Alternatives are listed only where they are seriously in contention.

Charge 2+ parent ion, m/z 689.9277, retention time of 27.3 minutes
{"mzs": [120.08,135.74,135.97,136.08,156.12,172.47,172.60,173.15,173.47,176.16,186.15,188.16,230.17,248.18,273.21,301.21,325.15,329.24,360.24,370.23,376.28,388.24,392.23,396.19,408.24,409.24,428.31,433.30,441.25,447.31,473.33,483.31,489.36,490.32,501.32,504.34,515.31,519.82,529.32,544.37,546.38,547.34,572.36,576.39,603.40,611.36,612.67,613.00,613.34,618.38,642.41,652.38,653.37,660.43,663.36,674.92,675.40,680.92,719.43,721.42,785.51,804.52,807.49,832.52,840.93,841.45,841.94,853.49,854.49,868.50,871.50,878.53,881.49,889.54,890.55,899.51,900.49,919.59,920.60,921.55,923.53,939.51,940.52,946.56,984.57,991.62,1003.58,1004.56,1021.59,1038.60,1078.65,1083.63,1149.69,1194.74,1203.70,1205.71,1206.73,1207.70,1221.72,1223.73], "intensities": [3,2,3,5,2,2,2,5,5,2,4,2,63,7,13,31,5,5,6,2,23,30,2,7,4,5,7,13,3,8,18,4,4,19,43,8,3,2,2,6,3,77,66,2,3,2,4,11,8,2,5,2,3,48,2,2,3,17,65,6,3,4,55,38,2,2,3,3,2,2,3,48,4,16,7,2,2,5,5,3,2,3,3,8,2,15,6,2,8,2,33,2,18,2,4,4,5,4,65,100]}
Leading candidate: (tmt)-ASLAFLGGGK(tmt)
Confidence in the match: 0.99
Modifications: a TMT 6/10/11-plex tag on the N-terminus and a TMT 6/10/11-plex tag on K10; Chemical formula: C58[13C]8H109N13[15N]2O16; Theoretical neutral mass: 1377.8386 Da; Error: +1.6 ppm; Cleavages seen: 9 of 9; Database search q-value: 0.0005; Protein's organism: Chlamydomonas reinhardtii; Measured neutral mass: 1377.841 Da
What each peak is:
547.34 → y4
572.36 → b4
719.43 → b5
230.17 → intact tag
807.49 → y6
878.53 → y7
660.43 → y5
501.32 → b3
832.52 → b6
1078.65 → y9
301.21 → b1
388.24 → b2
376.28 → y1
490.32 → y3
473.33 → a3
680.92 → prec-H2O 2+
889.54 → b7
991.62 → y8
273.21 → a1
433.30 → y2
946.56 → b8
1003.58 → b9
360.24 → a2
804.52 → a6
483.31 → b3-H2O
120.08 → imm. F
370.23 → b2-H2O

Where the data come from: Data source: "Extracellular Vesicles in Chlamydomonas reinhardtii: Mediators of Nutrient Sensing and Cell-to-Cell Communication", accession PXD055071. Source species: Chlamydomonas reinhardtii. Cells grown in TAP or nitrogen-free TAP under continuous light at 25 °C; extracellular vesicles isolated from culture medium and proteins analysed by LC-MS/MS on an Orbitrap Fusion. Conditions of this sample: material: extracellular vesicles from culture medium. The proteins were cleaved with trypsin. Peptides were fragmented with HCD and the spectra were recorded on Orbitrap Fusion.